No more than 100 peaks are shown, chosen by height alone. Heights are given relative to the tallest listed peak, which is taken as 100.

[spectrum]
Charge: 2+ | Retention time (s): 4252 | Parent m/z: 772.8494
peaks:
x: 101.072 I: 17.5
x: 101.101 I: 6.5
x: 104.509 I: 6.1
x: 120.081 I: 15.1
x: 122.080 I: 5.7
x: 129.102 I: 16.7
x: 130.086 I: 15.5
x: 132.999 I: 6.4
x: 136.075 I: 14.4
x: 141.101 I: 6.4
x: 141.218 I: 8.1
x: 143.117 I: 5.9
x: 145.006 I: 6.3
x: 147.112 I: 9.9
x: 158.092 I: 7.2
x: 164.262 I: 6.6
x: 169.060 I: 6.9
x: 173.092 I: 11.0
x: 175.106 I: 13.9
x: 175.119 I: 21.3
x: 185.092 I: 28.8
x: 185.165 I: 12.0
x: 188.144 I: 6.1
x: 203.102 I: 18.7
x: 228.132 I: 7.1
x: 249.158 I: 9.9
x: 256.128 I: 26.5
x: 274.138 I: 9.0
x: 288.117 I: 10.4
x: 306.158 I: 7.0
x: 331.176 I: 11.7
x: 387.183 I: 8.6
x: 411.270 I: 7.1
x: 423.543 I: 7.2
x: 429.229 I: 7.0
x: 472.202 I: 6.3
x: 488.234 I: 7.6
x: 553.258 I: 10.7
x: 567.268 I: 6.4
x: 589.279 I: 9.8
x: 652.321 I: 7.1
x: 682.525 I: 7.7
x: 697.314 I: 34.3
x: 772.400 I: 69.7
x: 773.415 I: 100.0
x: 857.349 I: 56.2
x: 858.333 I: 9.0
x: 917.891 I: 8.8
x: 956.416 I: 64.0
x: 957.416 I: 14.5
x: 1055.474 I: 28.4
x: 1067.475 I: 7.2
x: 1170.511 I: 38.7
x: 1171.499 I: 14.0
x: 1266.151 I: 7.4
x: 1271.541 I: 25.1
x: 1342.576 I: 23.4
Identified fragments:
956.416,y(7)
857.349,y(6)
1170.511,y(9)
697.314,y(5)
185.092,b(2)-H2O
1055.474,y(8)
256.128,b(3)-H2O
1271.541,y(10)
1342.576,y(11)
175.119,y(1)
203.102,b(2)
957.416,y(7) 13C
136.075,imm. Y
175.106,a(2)
173.092,TA internal
288.117,ATD internal
589.279,b(6)
274.138,b(3)
387.183,ATDV internal
158.092,y(1)-NH3
306.158,y(2)
472.202,b(5)-H2O
ID: TTATDVVC[Carbamidomethyl]PMYMR, probability 99%
PTMs: carbamidomethylation on C8
Elemental formula: C64H105N17O21S3
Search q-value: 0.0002
Precursor neutral mass: 1543.684 Da
Residues whose order the peaks leave open: P9-Y11

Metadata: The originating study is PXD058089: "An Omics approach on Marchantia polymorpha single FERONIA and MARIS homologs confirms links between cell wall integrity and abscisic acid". organism=Marchantia polymorpha. Experimental condition: run type: fraction series; material: thallus with rhizoids; pooled conditions: Tak-1, Tak-2, Mpfer-1, Mpmri-1; extract: strong cation exchange fractionation; fraction: SCX fraction 6. Enzyme used for proteolysis: trypsin. Instrument: Q Exactive Plus; fragmentation: HCD.